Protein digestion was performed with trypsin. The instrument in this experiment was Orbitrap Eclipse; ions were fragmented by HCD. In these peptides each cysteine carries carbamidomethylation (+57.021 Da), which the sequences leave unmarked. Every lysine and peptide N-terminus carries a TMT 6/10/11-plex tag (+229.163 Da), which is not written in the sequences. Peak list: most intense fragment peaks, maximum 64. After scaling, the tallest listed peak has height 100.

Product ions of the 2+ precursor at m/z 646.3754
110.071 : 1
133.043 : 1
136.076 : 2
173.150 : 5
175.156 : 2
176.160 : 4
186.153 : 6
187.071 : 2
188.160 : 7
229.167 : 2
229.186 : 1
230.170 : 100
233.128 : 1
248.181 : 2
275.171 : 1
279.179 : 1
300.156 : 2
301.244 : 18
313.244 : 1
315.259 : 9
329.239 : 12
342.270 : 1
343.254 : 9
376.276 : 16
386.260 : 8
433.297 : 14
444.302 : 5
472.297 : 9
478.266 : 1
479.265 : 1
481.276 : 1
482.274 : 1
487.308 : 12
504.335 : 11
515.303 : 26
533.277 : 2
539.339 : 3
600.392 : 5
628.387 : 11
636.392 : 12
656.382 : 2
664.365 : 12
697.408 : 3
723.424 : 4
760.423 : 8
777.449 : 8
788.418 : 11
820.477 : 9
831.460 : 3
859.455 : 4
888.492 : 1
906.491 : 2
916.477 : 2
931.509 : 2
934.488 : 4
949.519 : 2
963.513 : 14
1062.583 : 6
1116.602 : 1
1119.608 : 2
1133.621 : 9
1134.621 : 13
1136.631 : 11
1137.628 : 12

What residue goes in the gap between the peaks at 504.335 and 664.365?
The residue mass of cysteine (C) with carbamidomethylation is 160.031, which matches the gap of 160.030.

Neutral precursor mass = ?
1290.736 Da, calculated as (m/z − 1.00728) × 2.

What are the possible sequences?
VGELCAGK - confident, 99%

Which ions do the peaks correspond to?
133.043 = Imm-C(cam), 230.170 = cleaved tag, 300.156 = int GEL, 301.244 = a1, 329.239 = b1, 376.276 = y1, 386.260 = b2, 433.297 = y2, 487.308 = a3, 504.335 = y3, 515.303 = b3, 600.392 = a4, 628.387 = b4, 664.365 = y4, 760.423 = y5-NH3, 777.449 = y5, 788.418 = b5, 831.460 = a6, 859.455 = b6, 906.491 = y6, 916.477 = b7, 963.513 = y7
Further peaks fit a co-eluting peptide: IEPSPYK, 2+, precursor 646.39. Ions: 472.297 = b2, 539.339 = y2, 636.392 = y3, 656.382 = b4, 723.424 = y4, 820.477 = y5, 949.519 = y6